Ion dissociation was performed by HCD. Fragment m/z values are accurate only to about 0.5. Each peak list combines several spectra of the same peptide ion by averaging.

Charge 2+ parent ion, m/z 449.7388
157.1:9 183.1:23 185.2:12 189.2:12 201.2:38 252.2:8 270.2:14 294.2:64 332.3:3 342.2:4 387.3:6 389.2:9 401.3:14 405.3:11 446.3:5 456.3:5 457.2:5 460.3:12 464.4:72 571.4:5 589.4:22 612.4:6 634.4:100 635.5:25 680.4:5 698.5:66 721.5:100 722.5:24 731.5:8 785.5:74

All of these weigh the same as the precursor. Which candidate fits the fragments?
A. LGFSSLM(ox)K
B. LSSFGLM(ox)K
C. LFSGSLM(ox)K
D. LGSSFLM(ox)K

B, i.e. LSSFGLM(ox)K.

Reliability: firm
Identified fragments:
183.1 b2-H2O
201.2 b2
270.2 b3-H2O
294.2 y2
389.2 y3-H2O
446.3 y4-H2O
464.4 y4
680.4 y6-H2O
698.5 y6
785.5 y7